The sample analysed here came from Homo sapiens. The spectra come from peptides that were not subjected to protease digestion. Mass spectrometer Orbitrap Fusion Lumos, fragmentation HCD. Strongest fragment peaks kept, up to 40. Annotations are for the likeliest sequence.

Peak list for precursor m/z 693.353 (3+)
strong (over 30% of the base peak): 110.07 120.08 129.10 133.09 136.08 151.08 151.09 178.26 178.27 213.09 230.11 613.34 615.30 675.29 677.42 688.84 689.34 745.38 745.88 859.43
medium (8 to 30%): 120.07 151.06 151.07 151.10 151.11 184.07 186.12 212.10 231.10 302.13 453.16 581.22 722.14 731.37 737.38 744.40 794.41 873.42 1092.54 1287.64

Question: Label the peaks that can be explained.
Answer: b12++ isotope = 745.88; b12++ = 745.38; Imm-F = 120.08; b10++ = 615.30; b11++ isotope = 689.34; b11++ = 688.84; Imm-H = 110.07; b14++ = 859.43; y2-H2O = 230.11; y2-NH3 = 231.10; b9 = 1092.54; y1 = 120.07

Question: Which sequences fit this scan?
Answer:
#1 M[Oxidation]NVKVLDFEHFLPMLQT (prob. 0.99)

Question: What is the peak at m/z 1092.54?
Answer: Ion b9 is the peak at m/z 1092.54: the first 9 residues (MNVKVLDFE), charge 1+.